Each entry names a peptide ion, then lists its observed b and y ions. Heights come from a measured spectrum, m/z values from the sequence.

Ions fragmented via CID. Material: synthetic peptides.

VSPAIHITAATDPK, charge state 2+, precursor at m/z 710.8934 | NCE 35
BEGIN PEAKS
244.166/280 "y2",
355.198/30 "b4",
359.193/10 "y3",
460.240/20 "y4",
468.282/50 "b5",
477.256/40 "y9++",
531.277/20 "y5",
533.798/30 "y10++",
602.314/30 "y6",
605.341/60 "b6",
617.843/999 "y12++",
661.359/100 "y13++",
703.362/100 "y7",
718.425/40 "b7",
816.446/120 "y8",
819.472/20 "b8",
890.509/20 "b9",
953.505/310 "y9",
961.547/30 "b10",
1062.594/20 "b11",
1066.589/50 "y10",
1137.626/20 "y11",
1177.621/549 "b12",
1234.679/30 "y12"
END PEAKS

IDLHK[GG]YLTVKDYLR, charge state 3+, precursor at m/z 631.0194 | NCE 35
BEGIN PEAKS
229.118/45 "b2",
347.698/182 "y5++",
397.232/136 "y6++",
442.735/91 "b6++",
447.756/363 "y7++",
451.266/636 "y3",
479.261/136 "b4",
499.277/136 "b7++",
504.298/136 "y8++",
549.801/999 "b8++",
566.293/908 "y4",
585.830/409 "y9++",
599.335/182 "b9++",
663.382/45 "b10++",
694.388/772 "y5",
706.898/908 "y10++",
720.896/182 "b11++",
721.399/318 "b5",
775.428/636 "y11++",
793.457/318 "y6",
802.428/45 "b12++",
831.970/863 "y12++",
858.970/91 "b13++",
884.462/136 "b6",
889.483/590 "y13++",
894.504/409 "y7",
997.547/136 "b7",
1007.588/45 "y8",
1098.594/45 "b8",
1170.652/45 "y9",
1197.663/91 "b9"
END PEAKS

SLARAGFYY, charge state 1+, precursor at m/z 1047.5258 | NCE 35
BEGIN PEAKS
345.145/60 "y2",
428.262/420 "b4",
492.213/20 "y3",
499.299/90 "b5",
549.234/10 "y4",
556.320/100 "b6",
620.271/40 "y5",
703.389/260 "b7",
776.373/210 "y6",
847.410/250 "y7",
866.452/999 "b8",
960.494/50 "y8"
END PEAKS

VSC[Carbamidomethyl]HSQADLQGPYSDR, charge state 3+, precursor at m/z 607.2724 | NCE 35
BEGIN PEAKS
175.119/10 "y1",
242.602/20 "b4++",
290.146/10 "y2",
319.151/180 "y5++",
347.661/160 "y6++",
377.178/90 "y3",
385.666/20 "b7++",
411.691/80 "y7++",
443.180/110 "b8++",
468.233/80 "y8++",
484.197/10 "b4",
499.722/280 "b9++",
525.746/30 "y9++",
540.241/80 "y4",
561.265/20 "y10++",
563.751/889 "b10++",
571.229/30 "b5",
592.262/360 "b11++",
637.294/370 "y5",
640.788/10 "b12++",
694.315/999 "y6",
699.288/40 "b6",
722.320/50 "b13++",
765.836/20 "b14++",
770.325/40 "b7",
817.355/20 "y14++",
822.374/230 "y7",
823.349/90 "b15++",
860.871/20 "y15++",
885.352/100 "b8",
935.458/30 "y8",
998.436/120 "b9",
1126.495/80 "b10",
1183.516/60 "b11"
END PEAKS

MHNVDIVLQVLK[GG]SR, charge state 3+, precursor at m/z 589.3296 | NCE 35
BEGIN PEAKS
175.119/30 "y1",
252.648/30 "y3++",
262.151/220 "y2",
269.107/90 "b2",
309.190/100 "y4++",
355.668/20 "b6++",
358.724/70 "y5++",
383.150/30 "b3",
405.202/160 "b7++",
422.754/100 "y6++",
461.744/300 "b8++",
479.296/230 "y7++",
482.218/50 "b4",
504.289/709 "y3",
525.774/380 "b9++",
528.830/80 "y8++",
575.308/959 "b10++",
597.245/40 "b5",
617.373/999 "y4",
631.850/70 "b11++",
642.885/40 "y10++",
692.420/70 "y11++",
710.329/200 "b6",
716.441/529 "y5",
749.441/170 "y12++",
752.919/559 "b12++",
796.435/90 "b13++",
809.397/589 "b7",
817.970/70 "y13++",
844.500/320 "y6",
922.482/130 "b8",
957.584/60 "y7",
1050.540/130 "b9",
1149.609/90 "b10",
1262.693/20 "b11"
END PEAKS

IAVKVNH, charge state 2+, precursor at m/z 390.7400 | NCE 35
BEGIN PEAKS
156.077/260 "y1",
185.128/506 "b2",
249.145/26 "y4++",
270.120/52 "y2",
284.197/78 "b3",
298.679/675 "y5++",
313.205/39 "b6++",
334.198/804 "y6++",
369.188/311 "y3",
412.292/26 "b4",
497.283/415 "y4",
511.360/65 "b5",
596.352/999 "y5",
625.403/272 "b6",
667.389/260 "y6"
END PEAKS

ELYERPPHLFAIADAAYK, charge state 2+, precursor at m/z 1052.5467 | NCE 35
BEGIN PEAKS
310.176/30 "y2",
381.213/50 "y3",
452.250/340 "y4",
535.240/10 "b4",
567.277/80 "y5",
568.298/70 "b9++",
638.314/160 "y6",
641.833/110 "b10++",
677.351/310 "b11++",
691.341/290 "b5",
707.380/30 "y13++",
733.893/200 "b12++",
751.398/80 "y7",
769.412/140 "b13++",
785.430/280 "y14++",
788.394/20 "b6",
822.436/110 "y8",
826.925/579 "b14++",
849.952/50 "y15++",
862.444/709 "b15++",
897.962/999 "b16++",
931.483/120 "y16++",
969.504/120 "y9",
979.494/619 "b17++",
988.025/350 "y17++",
1022.505/150 "b8",
1082.588/80 "y10",
1135.589/160 "b9",
1219.647/30 "y11",
1282.658/140 "b10",
1316.700/20 "y12",
1353.695/120 "b11",
1413.753/330 "y13",
1466.779/210 "b12",
1537.816/140 "b13",
1569.854/20 "y14",
1652.843/549 "b14",
1723.880/90 "b15",
1794.917/140 "b16",
1957.981/30 "b17"
END PEAKS

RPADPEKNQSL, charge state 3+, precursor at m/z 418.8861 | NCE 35
BEGIN PEAKS
132.102/60 "y1",
219.134/50 "y2",
220.616/20 "b4++",
254.161/40 "b2",
269.143/30 "b5++",
295.169/10 "y5++",
325.198/30 "b3",
333.664/200 "b6++",
359.690/50 "y6++",
397.711/120 "b7++",
408.217/320 "y7++",
440.225/400 "b4",
454.733/10 "b8++",
461.235/10 "y4",
501.249/20 "y9++",
518.762/290 "b9++",
537.278/20 "b5",
562.278/999 "b10++",
589.330/140 "y5",
666.321/20 "b6"
END PEAKS

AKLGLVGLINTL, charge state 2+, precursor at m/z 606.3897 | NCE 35
BEGIN PEAKS
200.139/100 "b2",
233.150/180 "y2",
313.223/60 "b3",
347.193/240 "y3",
370.245/60 "b4",
433.297/40 "b9++",
460.277/220 "y4",
483.329/420 "b5",
490.319/100 "b10++",
540.842/719 "b11++",
570.871/699 "y11++",
573.361/160 "y5",
582.397/999 "b6",
630.382/519 "y6",
639.419/60 "b7",
729.451/400 "y7",
752.503/559 "b8",
842.535/80 "y8",
865.587/939 "b9",
899.556/100 "y9",
979.630/400 "b10",
1012.640/400 "y10",
1080.678/80 "b11"
END PEAKS

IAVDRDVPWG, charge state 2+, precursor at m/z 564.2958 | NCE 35
BEGIN PEAKS
185.128/30 "b2",
262.119/40 "y2",
284.197/170 "b3",
359.171/799 "y3",
433.740/90 "b8++",
458.240/30 "y4",
472.235/50 "y8++",
507.754/10 "y9++",
526.780/290 "b9++",
555.325/140 "b5",
670.352/20 "b6",
769.420/999 "b7",
844.395/30 "y7",
866.473/10 "b8",
943.463/70 "y8"
END PEAKS

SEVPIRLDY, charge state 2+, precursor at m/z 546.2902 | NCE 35
BEGIN PEAKS
182.081/20 "y1",
217.082/340 "b2",
297.108/10 "y2",
316.150/320 "b3",
388.719/110 "y6++",
410.192/10 "y3",
438.253/210 "y7++",
455.753/40 "b8++",
526.287/20 "b5",
566.293/40 "y4",
679.377/10 "y5",
682.388/20 "b6",
776.430/999 "y6",
795.472/30 "b7",
875.499/150 "y7",
910.499/70 "b8"
END PEAKS

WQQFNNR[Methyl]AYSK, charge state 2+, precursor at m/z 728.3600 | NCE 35
BEGIN PEAKS
234.145/120 "y2",
315.145/210 "b2",
319.685/50 "y5++",
376.706/70 "y6++",
397.208/90 "y3",
433.728/20 "y7++",
443.204/150 "b3",
468.245/130 "y4",
494.741/60 "b7++",
507.262/50 "y8++",
530.260/50 "b8++",
571.291/450 "y9++",
590.272/100 "b4",
611.791/90 "b9++",
635.320/240 "y10++",
638.362/330 "y5",
655.307/200 "b10++",
704.315/210 "b5",
752.405/210 "y6",
818.358/10 "b6",
866.448/270 "y7",
988.475/150 "b7",
1013.516/619 "y8",
1059.512/240 "b8",
1141.575/999 "y9",
1222.575/559 "b9",
1269.633/40 "y10",
1309.607/140 "b10"
END PEAKS